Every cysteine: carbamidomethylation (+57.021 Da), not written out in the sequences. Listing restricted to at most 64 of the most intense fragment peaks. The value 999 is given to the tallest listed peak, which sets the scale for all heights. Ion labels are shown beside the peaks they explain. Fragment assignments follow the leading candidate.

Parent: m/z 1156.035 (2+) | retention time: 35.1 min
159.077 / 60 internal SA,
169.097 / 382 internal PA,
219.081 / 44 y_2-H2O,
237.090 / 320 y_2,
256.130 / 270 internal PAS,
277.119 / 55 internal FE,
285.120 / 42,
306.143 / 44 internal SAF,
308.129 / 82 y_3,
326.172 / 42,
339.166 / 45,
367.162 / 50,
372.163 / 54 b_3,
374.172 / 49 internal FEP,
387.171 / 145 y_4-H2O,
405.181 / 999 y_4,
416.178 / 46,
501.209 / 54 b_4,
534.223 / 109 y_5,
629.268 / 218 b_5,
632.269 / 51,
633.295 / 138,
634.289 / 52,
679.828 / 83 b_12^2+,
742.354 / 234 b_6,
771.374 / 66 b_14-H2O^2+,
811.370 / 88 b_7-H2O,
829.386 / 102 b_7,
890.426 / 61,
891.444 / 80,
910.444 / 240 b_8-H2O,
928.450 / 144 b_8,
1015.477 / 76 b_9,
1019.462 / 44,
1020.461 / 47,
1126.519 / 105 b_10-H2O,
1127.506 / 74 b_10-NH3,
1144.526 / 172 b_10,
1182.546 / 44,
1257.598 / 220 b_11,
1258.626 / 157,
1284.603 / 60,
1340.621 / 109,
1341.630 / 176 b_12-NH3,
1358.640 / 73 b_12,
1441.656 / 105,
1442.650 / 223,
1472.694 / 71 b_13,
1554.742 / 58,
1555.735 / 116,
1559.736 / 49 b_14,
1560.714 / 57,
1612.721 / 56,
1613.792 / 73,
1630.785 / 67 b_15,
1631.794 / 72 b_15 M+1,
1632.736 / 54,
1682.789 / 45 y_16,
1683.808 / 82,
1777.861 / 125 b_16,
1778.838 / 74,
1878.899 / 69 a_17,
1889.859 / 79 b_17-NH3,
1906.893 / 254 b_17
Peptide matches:
  AYHEQLSVSEITNSAFEPASM (confidence 99%)
Molecular formula: C100H151N25O36S; Monoisotopic mass: 2310.0474 Da; Share of listed intensity explained: 74%; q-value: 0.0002; Neutral mass: 2310.055 Da; Order not fixed by the main ion series: A1-H3, S20-M21

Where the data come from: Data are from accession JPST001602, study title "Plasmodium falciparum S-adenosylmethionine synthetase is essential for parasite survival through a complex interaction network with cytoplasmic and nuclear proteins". Digestion: trypsin. These are HCD spectra.